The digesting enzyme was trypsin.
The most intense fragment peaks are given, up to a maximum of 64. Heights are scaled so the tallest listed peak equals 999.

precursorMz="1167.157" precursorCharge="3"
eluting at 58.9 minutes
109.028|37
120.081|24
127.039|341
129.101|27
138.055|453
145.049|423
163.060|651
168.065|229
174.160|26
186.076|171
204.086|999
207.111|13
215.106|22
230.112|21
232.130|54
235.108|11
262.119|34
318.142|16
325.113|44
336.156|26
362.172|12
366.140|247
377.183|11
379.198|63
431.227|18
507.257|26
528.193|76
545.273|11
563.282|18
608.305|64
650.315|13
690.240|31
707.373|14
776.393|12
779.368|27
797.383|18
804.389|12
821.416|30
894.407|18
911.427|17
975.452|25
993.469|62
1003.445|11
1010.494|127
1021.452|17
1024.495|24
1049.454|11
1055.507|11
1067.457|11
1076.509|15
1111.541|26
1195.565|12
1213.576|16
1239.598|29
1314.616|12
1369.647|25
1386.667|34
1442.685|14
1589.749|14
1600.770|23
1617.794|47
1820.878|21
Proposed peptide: AYTINSFNVTQFNV, glycosylated (about 1882 Da of glycan, composition uncertain) (0.90)
Fragment matches:
120.081 immonium F
138.055 ox HexNAc fragment
168.065 ox HexNAc-2H2O
186.076 ox HexNAc-H2O
204.086 ox HexNAc
207.111 a2
230.112 internal-TQ
232.130 y2
235.108 b2
262.119 internal-FN
318.142 b3-H2O
336.156 b3
362.172 y3-NH3
366.140 ox HexHexNAc
377.183 internal-TQF
379.198 y3
431.227 b4-H2O
507.257 y4
528.193 ox Hex2HexNAc
545.273 b5-H2O
563.282 b5
608.305 y5
650.315 b6
707.373 y6
779.368 b7-H2O
797.383 b7
804.389 y7-NH3
821.416 y7
894.407 b8-NH3
911.427 b8
993.469 b9-NH3
1010.494 b9
1055.507 y9
1111.541 b10
1239.598 b11
1369.647 b12-NH3
1386.667 b12
1617.794 Y0
1820.878 Y1